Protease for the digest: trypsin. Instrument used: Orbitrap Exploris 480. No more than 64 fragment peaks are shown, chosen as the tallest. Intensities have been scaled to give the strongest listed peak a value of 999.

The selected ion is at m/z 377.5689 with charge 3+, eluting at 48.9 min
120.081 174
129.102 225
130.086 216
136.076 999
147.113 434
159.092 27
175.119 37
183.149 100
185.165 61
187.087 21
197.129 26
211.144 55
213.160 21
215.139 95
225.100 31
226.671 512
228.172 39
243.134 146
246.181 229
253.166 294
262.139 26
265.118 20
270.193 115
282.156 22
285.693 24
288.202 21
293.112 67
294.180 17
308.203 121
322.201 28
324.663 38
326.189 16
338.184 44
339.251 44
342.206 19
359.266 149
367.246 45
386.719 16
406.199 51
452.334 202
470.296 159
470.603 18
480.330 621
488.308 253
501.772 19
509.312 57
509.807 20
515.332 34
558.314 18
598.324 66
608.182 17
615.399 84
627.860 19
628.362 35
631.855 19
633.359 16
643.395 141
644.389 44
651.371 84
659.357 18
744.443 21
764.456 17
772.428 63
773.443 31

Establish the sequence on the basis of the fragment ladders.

For precursor m/z 377.5689 and charge 3+: neutral mass 1129.685 Da.

We read the y series from the C-terminus, starting from water plus a proton (19.018):
y1 147.113: +128.095 = K
y2 246.181: +99.068 = V
y3 359.266: +113.085 = L/I
y4 488.308: +129.042 = E
y5 651.371: +163.063 = Y
y6 764.456: +113.085 = L/I
Final y -> MH+: 366.24 = a gap that this step does not resolve

Series: b; read from: N-terminus; start: a proton (1.007):
b2 270.193: +269.186 = perhaps L/I + R (order unknown)
b3 367.246: +97.053 = P
b4 480.330: +113.084 = L/I
b5 643.395: +163.065 = Y
b6 772.428: +129.033 = E
Difference between MH+ less water and the last b ion: 340.25 = a gap that this step does not resolve

These steps get as far as <gap 269.186>PLYELVK, leaving the gaps open. Leu and Ile weigh the same, so both are written L.

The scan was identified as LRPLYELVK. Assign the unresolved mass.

LR accounts for the 269.186 gap (calc. 269.185).
The whole peptide comes to 1129.686 Da, against 1129.685 measured.

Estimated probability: 0.99
Peaks accounted for: 147.11 [y1+], 246.18 [y2+], 359.27 [y3+], 488.31 [y4+], 651.37 [y5+], 326.19 [y5++], 764.46 [y6+], 509.31 [y8++], 270.19 [b2+], 367.25 [b3+], 480.33 [b4+], 643.40 [b5+], 322.20 [b5++], 772.43 [b6+], 386.72 [b6++], 129.10 [y1-H2O+], 130.09 [y1-NH3+], 228.17 [y2-H2O+], 470.30 [y4-H2O+], 633.36 [y5-H2O+], 253.17 [b2-NH3+], 175.12 [b3-H2O++], 339.25 [a3+], 452.33 [a4+], 615.40 [a5+], 744.44 [a6+], 183.15 [internal-PL-CO], 185.17 [internal-LV-CO], 211.14 [internal-PL], 213.16 [internal-LV], 215.14 [internal-EL-CO], 243.13 [internal-EL], 265.12 [internal-YE-CO], 293.11 [internal-YE], 406.20 [internal-LYE], 136.08 [immonium Y]